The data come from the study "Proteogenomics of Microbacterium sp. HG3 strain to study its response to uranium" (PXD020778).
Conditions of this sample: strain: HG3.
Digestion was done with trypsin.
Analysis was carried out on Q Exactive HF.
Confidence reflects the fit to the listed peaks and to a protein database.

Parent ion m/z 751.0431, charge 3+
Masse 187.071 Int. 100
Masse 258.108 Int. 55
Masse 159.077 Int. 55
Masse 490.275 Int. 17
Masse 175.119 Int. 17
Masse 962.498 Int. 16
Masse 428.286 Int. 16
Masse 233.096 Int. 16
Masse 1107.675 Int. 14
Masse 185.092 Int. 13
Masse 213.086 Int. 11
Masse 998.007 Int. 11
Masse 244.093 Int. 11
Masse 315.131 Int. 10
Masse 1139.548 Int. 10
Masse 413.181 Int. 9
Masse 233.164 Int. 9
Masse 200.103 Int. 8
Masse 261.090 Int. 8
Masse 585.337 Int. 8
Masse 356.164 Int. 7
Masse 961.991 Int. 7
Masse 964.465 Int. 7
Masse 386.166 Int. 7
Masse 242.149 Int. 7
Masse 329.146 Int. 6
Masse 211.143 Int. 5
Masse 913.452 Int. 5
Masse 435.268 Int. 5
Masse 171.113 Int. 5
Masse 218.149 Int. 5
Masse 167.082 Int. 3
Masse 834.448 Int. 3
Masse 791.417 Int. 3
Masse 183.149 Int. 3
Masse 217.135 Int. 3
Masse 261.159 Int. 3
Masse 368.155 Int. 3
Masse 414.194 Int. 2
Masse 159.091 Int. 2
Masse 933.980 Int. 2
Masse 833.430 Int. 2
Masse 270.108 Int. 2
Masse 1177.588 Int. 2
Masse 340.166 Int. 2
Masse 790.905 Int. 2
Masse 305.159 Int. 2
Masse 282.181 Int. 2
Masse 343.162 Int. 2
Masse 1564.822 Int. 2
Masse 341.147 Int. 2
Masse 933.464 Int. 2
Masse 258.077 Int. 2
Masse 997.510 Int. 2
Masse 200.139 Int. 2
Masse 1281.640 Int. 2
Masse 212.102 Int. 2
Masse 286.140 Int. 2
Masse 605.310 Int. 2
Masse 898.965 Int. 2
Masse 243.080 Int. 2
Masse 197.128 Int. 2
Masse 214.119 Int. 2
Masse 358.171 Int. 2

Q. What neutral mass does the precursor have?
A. 2250.107 Da [(m/z − 1.00728) × 3].

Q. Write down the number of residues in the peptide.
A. Residues: 20.

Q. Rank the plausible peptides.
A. DAAAGADVALTRPEWYELFR
Probability: 0.99

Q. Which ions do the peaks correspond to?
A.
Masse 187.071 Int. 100 b2
Masse 258.108 Int. 55 b3
Masse 159.077 Int. 55 a2
Masse 490.275 Int. 17 ?
Masse 175.119 Int. 17 y1
Masse 962.498 Int. 16 y16^2+ iso1
Masse 428.286 Int. 16 ?
Masse 233.096 Int. 16 ?
Masse 1107.675 Int. 14 ?
Masse 185.092 Int. 13 ?
Masse 213.086 Int. 11 ?
Masse 998.007 Int. 11 ?
Masse 244.093 Int. 11 int. GAD
Masse 315.131 Int. 10 int. AGAD
Masse 1139.548 Int. 10 y8
Masse 413.181 Int. 9 int. PEW
Masse 233.164 Int. 9 int. LF-CO
Masse 200.103 Int. 8 int. AAG
Masse 261.090 Int. 8 ?
Masse 585.337 Int. 8 ?
Masse 356.164 Int. 7 ?
Masse 961.991 Int. 7 y16^2+
Masse 964.465 Int. 7 ?
Masse 386.166 Int. 7 b5
Masse 242.149 Int. 7 ?
Masse 329.146 Int. 6 b4
Masse 211.143 Int. 5 ?
Masse 913.452 Int. 5 y6
Masse 435.268 Int. 5 y3
Masse 171.113 Int. 5 int. VA
Masse 218.149 Int. 5 ?
Masse 167.082 Int. 3 ?
Masse 834.448 Int. 3 ?
Masse 791.417 Int. 3 ?
Masse 183.149 Int. 3 ?
Masse 217.135 Int. 3 ?
Masse 261.159 Int. 3 int. LF
Masse 368.155 Int. 3 b5-H2O
Masse 414.194 Int. 2 ?
Masse 159.091 Int. 2 immonium W
Masse 933.980 Int. 2 ?
Masse 833.430 Int. 2 ?
Masse 270.108 Int. 2 ?
Masse 1177.588 Int. 2 ?
Masse 340.166 Int. 2 ?
Masse 790.905 Int. 2 y12^2+
Masse 305.159 Int. 2 y2-NH3
Masse 282.181 Int. 2 ?
Masse 343.162 Int. 2 int. GADV
Masse 1564.822 Int. 2 ?
Masse 341.147 Int. 2 ?
Masse 933.464 Int. 2 y15^2+
Masse 258.077 Int. 2 ?
Masse 997.510 Int. 2 y17^2+
Masse 200.139 Int. 2 ?
Masse 1281.640 Int. 2 ?
Masse 212.102 Int. 2 ?
Masse 286.140 Int. 2 int. ADV
Masse 605.310 Int. 2 b13^2+
Masse 898.965 Int. 2 ?
Masse 243.080 Int. 2 ?
Masse 197.128 Int. 2 ?
Masse 214.119 Int. 2 int. AAA
Masse 358.171 Int. 2 a5

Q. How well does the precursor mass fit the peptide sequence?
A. Taking 751.0429 as the calculated m/z, the error equals +0.2 ppm.

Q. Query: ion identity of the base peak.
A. The ion b2 accounts for m/z 187.071: the first 2 residues (DA), charge 1+.

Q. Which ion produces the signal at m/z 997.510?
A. The identity of the m/z 997.510 peak is y17^2+: the last 17 residues (AGADVALTRPEWYELFR), charge 2+.